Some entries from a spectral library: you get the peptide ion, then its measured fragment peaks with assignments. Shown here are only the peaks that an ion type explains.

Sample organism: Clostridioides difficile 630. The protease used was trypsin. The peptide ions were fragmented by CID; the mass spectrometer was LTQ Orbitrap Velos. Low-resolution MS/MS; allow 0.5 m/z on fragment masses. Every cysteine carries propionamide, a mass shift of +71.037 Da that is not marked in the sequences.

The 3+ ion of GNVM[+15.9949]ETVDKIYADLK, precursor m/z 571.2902
260.2	16	y2+
271.1	5	b3+
401.2	8	b4-NH3+
418.2	4	b4+
446.3	10	y4+
483.4	7	y8++
514.4	47	y13+++
533.0	9	y9++
543.7	14	b10-NH3++ or b10-H2O++
552.4	24	b10++ or y14+++
583.5	10	y10++
609.3	49	y5+
610.3	9	y5+ iso1
633.9	8	b11++
639.0	9	y11-H2O++
648.0	44	y11++
718.3	18	b13-NH3++ or b13-H2O++
721.5	100	y12++
726.8	18	b13++
771.1	77	y13++
990.5	6	b9+
1103.6	4	b10+
Estimated confidence: 99%